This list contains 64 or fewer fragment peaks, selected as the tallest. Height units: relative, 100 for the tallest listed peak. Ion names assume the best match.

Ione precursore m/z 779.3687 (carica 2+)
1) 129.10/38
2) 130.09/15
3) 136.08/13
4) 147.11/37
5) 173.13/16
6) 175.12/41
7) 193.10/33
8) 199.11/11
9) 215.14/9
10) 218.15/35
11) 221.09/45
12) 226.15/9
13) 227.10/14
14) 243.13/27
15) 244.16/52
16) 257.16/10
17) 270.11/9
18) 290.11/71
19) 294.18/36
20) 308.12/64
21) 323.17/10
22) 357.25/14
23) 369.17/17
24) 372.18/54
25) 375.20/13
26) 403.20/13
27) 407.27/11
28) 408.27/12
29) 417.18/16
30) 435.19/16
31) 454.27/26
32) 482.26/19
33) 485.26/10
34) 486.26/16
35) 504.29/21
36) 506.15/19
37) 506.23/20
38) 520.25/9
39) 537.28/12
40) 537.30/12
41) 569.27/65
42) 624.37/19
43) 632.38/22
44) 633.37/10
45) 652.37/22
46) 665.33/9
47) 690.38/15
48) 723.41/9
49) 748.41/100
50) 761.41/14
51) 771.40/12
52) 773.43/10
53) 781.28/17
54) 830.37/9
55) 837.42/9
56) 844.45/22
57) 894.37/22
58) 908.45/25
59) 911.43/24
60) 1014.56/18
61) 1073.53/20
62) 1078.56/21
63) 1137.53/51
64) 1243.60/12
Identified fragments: 147.11 -> y1 +K, 244.16 -> y2 +P, 357.25 -> y3 +L, 504.29 -> y4 +M(+15.99), 632.38 -> y5 +K, 911.43 -> y7 +C(+47.98)Q, 1137.53 -> y9 +PE, 569.27 -> y9 2+, 221.09 -> b2 +GY, 308.12 -> b3 +S, 129.10 -> y1-H2O, 130.09 -> y1-NH3, 226.15 -> y2-H2O, 1073.53 -> y9-CH4SO, 290.11 -> b3-H2O, 403.20 -> b4-H2O, 193.10 -> a2, 506.15 -> PEC(+47.98)Q internal, 781.28 -> PEC(+47.98)QKM(+15.99) internal, 136.08 -> immonium Y
ID: GYSIPEC(+47.98)QKM(+15.99)LPK, 0.90
Chemical formula: C66H108N16O23S2; Calculated mass: 1556.7215 Da; Error: +0.9 ppm; Cleavages seen: 9 of 12; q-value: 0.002; From protein: Citrate synthase, mitochondrial (Cs, Q9CZU6); Observed mass: 1556.723 Da; Order taken from the database: G1-Y2, P5-E6, C7-Q8

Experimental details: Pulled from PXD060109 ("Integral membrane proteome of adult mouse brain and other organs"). Origin (species): Mus musculus. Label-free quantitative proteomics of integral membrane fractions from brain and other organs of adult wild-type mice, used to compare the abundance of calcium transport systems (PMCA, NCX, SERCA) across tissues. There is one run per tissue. Sample details: genotype: wild type; material: skeletal muscle; extract: integral membrane fraction (carbonate-extracted); time: adult. Proteolysis was carried out with trypsin.